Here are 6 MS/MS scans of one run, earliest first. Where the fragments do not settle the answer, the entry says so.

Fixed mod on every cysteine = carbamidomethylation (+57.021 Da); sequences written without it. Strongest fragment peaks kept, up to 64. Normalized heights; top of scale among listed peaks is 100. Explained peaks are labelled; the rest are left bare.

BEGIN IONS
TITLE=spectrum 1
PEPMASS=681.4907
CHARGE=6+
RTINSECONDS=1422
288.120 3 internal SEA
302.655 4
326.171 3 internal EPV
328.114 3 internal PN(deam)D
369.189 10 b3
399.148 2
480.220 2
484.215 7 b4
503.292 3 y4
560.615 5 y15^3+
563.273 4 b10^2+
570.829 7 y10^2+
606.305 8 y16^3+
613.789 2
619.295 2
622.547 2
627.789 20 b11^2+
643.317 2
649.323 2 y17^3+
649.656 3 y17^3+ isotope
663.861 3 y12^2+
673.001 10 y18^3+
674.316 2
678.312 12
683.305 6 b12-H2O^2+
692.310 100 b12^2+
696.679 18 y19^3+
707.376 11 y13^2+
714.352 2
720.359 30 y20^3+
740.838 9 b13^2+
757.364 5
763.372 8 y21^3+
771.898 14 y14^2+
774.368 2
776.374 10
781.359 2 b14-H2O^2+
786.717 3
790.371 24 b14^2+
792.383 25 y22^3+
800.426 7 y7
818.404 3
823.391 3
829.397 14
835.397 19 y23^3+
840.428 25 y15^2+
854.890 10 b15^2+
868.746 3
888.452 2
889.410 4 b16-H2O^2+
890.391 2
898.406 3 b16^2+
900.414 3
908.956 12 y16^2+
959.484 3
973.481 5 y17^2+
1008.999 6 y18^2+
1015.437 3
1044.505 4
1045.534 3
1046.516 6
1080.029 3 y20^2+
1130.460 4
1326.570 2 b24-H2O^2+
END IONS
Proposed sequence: RPN(deam)DVGEREAEEPVESEAAAEHHESGEAIRPAEVTQR selected as M+1
Match probability: 90%
Calculated monoisotopic mass: 4081.8962 Da
Bonds covered: 21 of 36

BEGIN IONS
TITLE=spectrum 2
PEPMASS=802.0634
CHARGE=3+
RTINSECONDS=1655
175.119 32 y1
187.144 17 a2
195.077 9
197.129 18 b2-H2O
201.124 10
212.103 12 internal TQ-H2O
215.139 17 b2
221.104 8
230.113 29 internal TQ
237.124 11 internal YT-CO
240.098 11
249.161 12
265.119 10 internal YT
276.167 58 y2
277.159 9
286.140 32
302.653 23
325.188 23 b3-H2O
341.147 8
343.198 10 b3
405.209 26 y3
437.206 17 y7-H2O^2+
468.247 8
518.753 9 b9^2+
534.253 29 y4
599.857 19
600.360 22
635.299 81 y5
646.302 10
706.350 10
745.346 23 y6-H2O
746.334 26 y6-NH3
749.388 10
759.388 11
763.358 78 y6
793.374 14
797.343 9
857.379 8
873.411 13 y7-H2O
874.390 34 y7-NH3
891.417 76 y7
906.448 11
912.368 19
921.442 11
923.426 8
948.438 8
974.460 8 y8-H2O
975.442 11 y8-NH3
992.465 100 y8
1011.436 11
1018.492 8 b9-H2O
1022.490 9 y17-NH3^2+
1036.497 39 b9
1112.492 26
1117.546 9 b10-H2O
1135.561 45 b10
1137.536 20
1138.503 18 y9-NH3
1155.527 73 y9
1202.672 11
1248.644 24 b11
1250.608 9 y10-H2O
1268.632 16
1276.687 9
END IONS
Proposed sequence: LTQFTDKSDVLYTQQTEETR selected as M+1
Match probability: 99%
Calculated monoisotopic mass: 2402.1601 Da
Bonds covered: 13 of 19

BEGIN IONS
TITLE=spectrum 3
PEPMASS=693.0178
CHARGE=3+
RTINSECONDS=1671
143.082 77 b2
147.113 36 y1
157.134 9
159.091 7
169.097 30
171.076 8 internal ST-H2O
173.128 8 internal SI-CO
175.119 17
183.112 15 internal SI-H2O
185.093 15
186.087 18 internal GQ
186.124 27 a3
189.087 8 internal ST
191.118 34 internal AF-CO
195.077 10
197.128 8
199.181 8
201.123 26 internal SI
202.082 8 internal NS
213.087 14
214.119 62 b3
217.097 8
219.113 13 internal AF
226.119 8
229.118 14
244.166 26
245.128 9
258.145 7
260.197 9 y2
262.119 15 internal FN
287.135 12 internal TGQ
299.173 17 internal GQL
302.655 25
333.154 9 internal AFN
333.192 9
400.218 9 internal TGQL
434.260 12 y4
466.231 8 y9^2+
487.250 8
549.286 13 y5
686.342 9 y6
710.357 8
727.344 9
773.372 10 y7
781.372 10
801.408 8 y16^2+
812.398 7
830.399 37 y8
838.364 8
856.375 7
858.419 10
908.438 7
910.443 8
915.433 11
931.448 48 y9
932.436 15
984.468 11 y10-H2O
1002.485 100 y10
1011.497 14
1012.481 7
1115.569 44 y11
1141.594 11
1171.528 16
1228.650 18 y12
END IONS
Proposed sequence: AAAFNSTGQLIATGSHDSSIK selected as M+1
Match probability: 99%
Calculated monoisotopic mass: 2075.0283 Da
Bonds covered: 14 of 20

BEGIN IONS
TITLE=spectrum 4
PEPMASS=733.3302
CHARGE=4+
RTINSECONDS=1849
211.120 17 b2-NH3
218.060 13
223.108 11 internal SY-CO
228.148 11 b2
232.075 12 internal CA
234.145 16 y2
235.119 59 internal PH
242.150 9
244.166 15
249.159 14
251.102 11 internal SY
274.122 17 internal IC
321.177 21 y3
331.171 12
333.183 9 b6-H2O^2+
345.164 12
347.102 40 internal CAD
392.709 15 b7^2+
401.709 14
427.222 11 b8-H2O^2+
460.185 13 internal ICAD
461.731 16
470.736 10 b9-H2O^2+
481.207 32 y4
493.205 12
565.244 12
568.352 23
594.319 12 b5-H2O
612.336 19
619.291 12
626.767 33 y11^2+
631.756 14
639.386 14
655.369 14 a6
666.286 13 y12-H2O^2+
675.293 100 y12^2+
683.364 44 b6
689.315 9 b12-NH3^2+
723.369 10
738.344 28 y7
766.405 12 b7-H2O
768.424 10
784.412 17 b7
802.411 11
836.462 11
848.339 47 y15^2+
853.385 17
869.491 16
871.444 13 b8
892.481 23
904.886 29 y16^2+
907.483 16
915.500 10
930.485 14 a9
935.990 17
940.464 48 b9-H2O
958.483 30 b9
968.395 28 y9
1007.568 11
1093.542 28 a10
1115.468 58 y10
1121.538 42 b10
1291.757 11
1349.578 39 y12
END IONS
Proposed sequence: ARPWTATSSYICADPHFDDGTVCSSK selected as M+1
Match probability: 99%
Calculated monoisotopic mass: 2928.2807 Da
Bonds covered: 15 of 25

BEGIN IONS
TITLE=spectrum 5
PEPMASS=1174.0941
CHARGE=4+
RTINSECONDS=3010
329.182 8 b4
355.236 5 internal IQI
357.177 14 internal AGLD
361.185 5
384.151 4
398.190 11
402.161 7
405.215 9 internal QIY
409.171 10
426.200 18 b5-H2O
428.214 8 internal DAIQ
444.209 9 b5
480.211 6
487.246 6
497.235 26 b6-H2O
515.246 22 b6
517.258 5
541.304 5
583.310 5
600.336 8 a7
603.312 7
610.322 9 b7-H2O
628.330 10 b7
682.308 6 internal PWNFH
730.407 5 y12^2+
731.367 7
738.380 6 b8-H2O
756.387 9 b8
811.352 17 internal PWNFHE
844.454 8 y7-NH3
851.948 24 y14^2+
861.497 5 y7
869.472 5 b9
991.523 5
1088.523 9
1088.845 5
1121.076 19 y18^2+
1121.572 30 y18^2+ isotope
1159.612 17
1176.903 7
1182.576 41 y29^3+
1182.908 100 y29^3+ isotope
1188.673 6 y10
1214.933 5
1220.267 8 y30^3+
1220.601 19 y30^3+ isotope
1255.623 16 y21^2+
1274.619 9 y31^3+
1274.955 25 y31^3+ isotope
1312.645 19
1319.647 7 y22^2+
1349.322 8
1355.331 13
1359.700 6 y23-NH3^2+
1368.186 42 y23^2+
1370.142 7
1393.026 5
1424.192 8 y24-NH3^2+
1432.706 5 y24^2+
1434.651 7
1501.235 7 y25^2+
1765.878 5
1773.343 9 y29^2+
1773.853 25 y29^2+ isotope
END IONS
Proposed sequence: SAGLDAIQIYIPWNFHEPKPGDYLFDNERDVVEFINLAQR selected as M+3
Match probability: 70%
Alternatives: SAGLDAIQIYIPWN(deam)FHEPKPGDYLFDNERDVVEFINLAQR selected as M+2 (prob. 15%)
A deamidated peptide is hard to tell from a heavier isotope of the unmodified one.

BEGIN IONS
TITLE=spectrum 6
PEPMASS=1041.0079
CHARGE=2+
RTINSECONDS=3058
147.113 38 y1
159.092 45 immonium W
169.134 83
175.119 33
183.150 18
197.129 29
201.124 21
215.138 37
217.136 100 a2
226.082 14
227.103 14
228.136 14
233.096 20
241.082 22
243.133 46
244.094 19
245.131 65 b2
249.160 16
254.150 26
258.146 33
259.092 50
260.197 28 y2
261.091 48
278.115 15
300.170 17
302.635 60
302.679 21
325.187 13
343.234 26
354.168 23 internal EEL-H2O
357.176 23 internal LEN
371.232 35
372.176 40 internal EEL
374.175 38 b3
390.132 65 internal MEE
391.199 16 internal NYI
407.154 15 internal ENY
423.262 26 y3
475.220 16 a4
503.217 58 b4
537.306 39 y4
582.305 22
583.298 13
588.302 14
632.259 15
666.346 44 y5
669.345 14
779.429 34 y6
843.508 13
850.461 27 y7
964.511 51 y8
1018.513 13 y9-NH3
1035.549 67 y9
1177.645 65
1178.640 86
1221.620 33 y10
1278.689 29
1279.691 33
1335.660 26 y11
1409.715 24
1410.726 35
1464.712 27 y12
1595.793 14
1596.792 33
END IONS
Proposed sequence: IMEELENWANALENYIK selected as M+1
Match probability: 99%
Calculated monoisotopic mass: 2078.9983 Da
Bonds covered: 15 of 16

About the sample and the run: The analysed material came from Echinococcus multilocularis. Sample details: material: metacestode vesicle tissue; method: nanoLC C18, Q Exactive, data-dependent label-free. Protease for the digest: trypsin. The peptide ions were fragmented by HCD.